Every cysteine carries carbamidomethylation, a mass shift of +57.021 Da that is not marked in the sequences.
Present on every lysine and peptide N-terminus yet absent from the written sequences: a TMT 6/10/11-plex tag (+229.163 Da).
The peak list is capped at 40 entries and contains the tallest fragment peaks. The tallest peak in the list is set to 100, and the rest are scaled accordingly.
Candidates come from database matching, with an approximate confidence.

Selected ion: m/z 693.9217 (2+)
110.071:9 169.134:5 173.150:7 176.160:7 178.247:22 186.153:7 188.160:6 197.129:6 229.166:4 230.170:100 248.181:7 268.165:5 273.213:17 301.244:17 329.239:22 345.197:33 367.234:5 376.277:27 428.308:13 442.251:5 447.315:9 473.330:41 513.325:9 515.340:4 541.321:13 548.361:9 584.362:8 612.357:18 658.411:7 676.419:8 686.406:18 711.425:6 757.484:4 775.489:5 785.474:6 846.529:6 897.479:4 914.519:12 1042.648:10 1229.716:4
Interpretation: DPVAVQTAK, 0.99
PTMs: only the fixed ones; Elemental formula: C56[13C]8H109N13[15N]2O18; Monoisotopic mass: 1385.8284 Da; Error: +0.3 ppm; Share of listed intensity explained: 55%; Bonds covered: 8 of 8; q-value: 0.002; Source protein: Serine/threonine-protein kinase VRK2 (VRK2, Q86Y07); Organism: Homo sapiens; Neutral mass: 1385.829 Da
Annotated peaks:
230.17: tag ion
268.17: PVA internal
345.20: b1
367.23: PVAV internal
376.28: y1
442.25: b2
447.32: y2
513.33: a3
541.32: b3
548.36: y3
584.36: a4
612.36: b4
658.41: y4-18
676.42: y4
711.43: b5
757.48: y5-18
775.49: y5
846.53: y6
1042.65: y8

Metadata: The sample was obtained from Homo sapiens. The digesting enzyme was trypsin. Which instrument? Q Exactive.